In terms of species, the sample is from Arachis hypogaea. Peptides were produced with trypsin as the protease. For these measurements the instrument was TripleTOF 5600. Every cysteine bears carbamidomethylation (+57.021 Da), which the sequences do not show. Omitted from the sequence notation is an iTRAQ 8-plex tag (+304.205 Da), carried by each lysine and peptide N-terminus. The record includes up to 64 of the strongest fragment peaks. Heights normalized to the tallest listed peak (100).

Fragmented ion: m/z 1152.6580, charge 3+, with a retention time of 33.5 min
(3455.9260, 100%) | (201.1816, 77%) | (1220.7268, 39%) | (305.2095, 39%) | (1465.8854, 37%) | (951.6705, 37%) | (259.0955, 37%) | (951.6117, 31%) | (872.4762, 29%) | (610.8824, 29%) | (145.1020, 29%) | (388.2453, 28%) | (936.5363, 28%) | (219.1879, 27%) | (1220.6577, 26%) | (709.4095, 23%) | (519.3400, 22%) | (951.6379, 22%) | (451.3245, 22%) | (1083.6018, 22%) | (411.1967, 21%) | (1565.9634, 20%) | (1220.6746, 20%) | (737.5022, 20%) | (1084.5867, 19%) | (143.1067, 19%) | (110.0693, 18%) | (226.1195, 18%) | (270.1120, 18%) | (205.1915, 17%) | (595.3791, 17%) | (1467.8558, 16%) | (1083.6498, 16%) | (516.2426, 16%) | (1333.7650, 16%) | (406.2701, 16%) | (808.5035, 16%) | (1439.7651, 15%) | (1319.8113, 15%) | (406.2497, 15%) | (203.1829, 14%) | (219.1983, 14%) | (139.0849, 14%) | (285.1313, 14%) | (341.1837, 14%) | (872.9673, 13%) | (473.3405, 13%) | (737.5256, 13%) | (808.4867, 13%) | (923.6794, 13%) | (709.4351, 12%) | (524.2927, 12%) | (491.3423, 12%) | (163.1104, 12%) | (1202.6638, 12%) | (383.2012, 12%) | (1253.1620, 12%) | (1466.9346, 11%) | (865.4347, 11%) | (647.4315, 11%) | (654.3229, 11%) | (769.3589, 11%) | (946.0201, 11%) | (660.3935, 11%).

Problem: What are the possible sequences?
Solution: TLKPGDVFVFPQGQLHFQVNSGK [0.99]

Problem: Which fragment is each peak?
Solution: {"110.07": "imm. H", "411.20": "internal PQGQ", "451.32": "y1", "491.34": "a2", "516.24": "internal PGDVF", "519.34": "b2", "595.38": "y3", "610.88": "b6++", "709.41": "y4", "808.49": "y5", "872.48": "y13++", "936.54": "y6", "946.02": "y14++", "951.64": "b3", "1083.60": "y7", "1202.66": "y8-H2O", "1220.67": "y8", "1220.73": "b6", "1253.16": "y20++", "1319.81": "b7", "1333.77": "y9", "1565.96": "b9"}